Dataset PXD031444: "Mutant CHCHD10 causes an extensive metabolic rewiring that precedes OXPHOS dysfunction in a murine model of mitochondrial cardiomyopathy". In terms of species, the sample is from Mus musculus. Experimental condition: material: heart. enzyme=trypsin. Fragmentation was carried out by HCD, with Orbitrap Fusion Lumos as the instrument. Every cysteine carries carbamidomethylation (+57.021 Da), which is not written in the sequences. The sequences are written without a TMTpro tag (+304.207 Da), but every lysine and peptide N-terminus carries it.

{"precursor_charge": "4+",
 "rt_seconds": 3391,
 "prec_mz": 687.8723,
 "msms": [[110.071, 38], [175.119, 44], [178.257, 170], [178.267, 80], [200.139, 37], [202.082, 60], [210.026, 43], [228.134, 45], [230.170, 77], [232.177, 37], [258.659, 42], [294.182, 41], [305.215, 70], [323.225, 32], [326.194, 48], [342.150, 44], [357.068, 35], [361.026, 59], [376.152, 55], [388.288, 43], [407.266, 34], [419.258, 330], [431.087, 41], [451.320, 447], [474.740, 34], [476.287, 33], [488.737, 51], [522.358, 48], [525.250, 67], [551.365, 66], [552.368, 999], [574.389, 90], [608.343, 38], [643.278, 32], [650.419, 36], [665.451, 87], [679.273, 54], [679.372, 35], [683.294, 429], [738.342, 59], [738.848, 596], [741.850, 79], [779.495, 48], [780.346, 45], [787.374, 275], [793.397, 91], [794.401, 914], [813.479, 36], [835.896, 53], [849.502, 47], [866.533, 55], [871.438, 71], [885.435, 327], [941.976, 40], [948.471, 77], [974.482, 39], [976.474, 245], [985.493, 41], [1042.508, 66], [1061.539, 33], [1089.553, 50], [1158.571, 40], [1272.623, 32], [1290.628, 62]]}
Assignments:
451.320: y1 +K
552.368: y2 +T
665.451: y3 +I
779.495: y4 +N
866.533: y5 +S
419.258: b1 +N
679.372: b3 +PY
794.401: b4 +D
738.848: b10++
787.374: b11++ +P
835.896: b12++ +P
885.435: b13++ +V
941.976: b14++ +I
985.493: b15++ +S
1042.508: b16++ +N
849.502: y5-NH3
200.139: int. NI-CO
202.082: int. SN
228.134: int. NI
294.182: int. PPV
376.152: int. PYD
407.266: int. PPVI
608.343: int. PPVISN
683.294: int. PPGRCD
305.215: whole tag
Best candidate: NPYDPPGRCDPPVISNITK
Estimated probability: 98%
Other contenders: none
PTMs: only the fixed ones
Molecular formula: C109[13C]14H196N28[15N]4O36S
Precursor mass error: +1.4 ppm
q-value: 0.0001
Source protein: Titin (Ttn, A2ASS6)
Precursor neutral mass: 2747.460 Da